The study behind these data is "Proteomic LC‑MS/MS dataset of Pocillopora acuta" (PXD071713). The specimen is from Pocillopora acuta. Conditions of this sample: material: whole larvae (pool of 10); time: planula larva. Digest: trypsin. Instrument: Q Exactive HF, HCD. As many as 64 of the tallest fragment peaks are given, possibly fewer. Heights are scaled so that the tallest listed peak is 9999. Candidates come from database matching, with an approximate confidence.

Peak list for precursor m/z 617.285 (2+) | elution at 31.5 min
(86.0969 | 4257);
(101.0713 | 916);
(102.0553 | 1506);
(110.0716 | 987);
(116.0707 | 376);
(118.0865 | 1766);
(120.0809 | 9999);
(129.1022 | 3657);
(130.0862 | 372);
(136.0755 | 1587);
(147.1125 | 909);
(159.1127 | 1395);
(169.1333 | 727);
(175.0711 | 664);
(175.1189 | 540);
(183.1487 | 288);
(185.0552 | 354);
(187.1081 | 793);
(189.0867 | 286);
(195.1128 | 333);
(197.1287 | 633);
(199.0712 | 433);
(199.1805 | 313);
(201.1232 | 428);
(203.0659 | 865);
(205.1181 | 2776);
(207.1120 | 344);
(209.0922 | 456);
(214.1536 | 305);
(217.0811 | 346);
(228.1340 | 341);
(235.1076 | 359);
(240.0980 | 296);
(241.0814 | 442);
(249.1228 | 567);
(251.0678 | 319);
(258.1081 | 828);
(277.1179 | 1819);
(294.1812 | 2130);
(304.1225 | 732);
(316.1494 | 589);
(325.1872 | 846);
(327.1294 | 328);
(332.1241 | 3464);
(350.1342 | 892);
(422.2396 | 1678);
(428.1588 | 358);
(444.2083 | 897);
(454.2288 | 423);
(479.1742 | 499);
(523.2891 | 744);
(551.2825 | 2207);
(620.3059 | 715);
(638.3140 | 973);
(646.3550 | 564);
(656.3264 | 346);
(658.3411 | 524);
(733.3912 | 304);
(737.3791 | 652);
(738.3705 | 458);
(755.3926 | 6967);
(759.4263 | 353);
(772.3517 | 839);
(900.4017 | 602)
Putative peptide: DSFEPPVQESV
Match confidence: secure
Elemental formula: C54H80N12O21
Intensity explained: 71%
Cleavages seen: 8 of 10
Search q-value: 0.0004
Precursor neutral mass: 1232.555 Da
Fragment matches: 118.0865 y1+ | 205.1181 y2+ | 658.3411 y6+ | 755.3926 y7+ | 203.0659 b2+ | 350.1342 b3+ | 479.1742 b4+ | 772.3517 b7+ | 900.4017 b8+ | 187.1081 y2-H2O+ | 316.1494 y3-H2O+ | 444.2083 y4-H2O+ | 737.3791 y7-H2O+ | 738.3705 y7-NH3+ | 185.0552 b2-H2O+ | 332.1241 b3-H2O+ | 175.0711 a2+ | 169.1333 int PV-CO | 189.0867 int ES-CO | 195.1128 int PP | 197.1287 int PV | 199.0712 int ES-H2O | 207.1120 int SF-CO | 217.0811 int ES | 228.1340 int VQ | 235.1076 int SF | 240.0980 int QE-H2O | 249.1228 int FE-CO | 258.1081 int QE | 277.1179 int FE | 294.1812 int PPV | 325.1872 int PVQ | 422.2396 int PPVQ | 454.2288 int PVQE | 551.2825 int PPVQE | 638.3140 int PPVQES | 101.0713 imm. Q | 102.0553 imm. E | 120.0809 imm. F